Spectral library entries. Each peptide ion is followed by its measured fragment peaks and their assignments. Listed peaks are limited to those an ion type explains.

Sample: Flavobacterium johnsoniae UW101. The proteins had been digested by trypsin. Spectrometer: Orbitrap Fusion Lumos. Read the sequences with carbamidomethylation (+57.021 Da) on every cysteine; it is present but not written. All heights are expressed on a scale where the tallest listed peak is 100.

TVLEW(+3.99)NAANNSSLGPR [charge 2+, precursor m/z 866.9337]
173.128 (52%) a2, 175.119 (5%) y1, 186.087 (3%) internal NA, 201.123 (68%) b2, 215.138 (10%) internal LE-CO,
243.133 (30%) internal LE, 272.171 (11%) y2, 296.196 (6%) b3-H2O, 305.124 (4%) internal W(+3.99)N, 312.167 (3%) y3-NH3,
314.207 (23%) b3, 329.193 (24%) y3, 342.203 (3%) internal VLE, 415.254 (3%) a4, 416.156 (4%) internal EW(+3.99)N-H2O,
425.240 (4%) b4-H2O, 433.207 (5%) internal LEW(+3.99), 434.166 (4%) internal EW(+3.99)N, 442.276 (8%) y4, 443.250 (6%) b4,
529.308 (12%) y5, 616.342 (17%) y6, 713.362 (4%) y7-NH3, 730.384 (21%) y7, 818.407 (4%) b7,
827.402 (5%) y8-NH3, 844.427 (54%) y8, 898.440 (7%) y9-NH3, 915.464 (92%) y9, 968.494 (4%) y10-H2O,
969.474 (3%) y10-NH3, 986.500 (74%) y10, 1083.519 (14%) y11-NH3, 1100.544 (100%) y11, 1272.607 (5%) y12-H2O,
1290.619 (58%) y12, 1401.657 (5%) y13-H2O, 1402.645 (8%) y13-NH3, 1419.660 (36%) y13, 1532.745 (15%) y14
Confidence: 90%